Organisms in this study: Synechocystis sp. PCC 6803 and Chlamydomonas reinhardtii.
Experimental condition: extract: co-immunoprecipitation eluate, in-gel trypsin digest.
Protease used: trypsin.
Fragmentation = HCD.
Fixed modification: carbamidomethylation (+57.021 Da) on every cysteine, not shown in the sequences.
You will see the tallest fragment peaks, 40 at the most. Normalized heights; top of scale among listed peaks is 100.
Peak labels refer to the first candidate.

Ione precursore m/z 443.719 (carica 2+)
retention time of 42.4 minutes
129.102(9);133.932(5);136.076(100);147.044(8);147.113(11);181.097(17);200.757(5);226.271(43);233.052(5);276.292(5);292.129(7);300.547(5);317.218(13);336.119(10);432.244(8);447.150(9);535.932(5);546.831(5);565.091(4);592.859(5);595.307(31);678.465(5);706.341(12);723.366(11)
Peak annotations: 129.10 (y1-H2O) | 136.08 (immonium Y) | 147.11 (y1) | 292.13 (b2) | 317.22 (y3) | 336.12 (YDG internal) | 432.24 (y4) | 595.31 (y5) | 706.34 (y6-NH3) | 723.37 (y6)
Candidate: YQYDGLK
Match confidence: firm, 99%
Share of listed intensity explained: 62% | Cleavages seen: 5 of 6 | Order taken from the database: G5-L6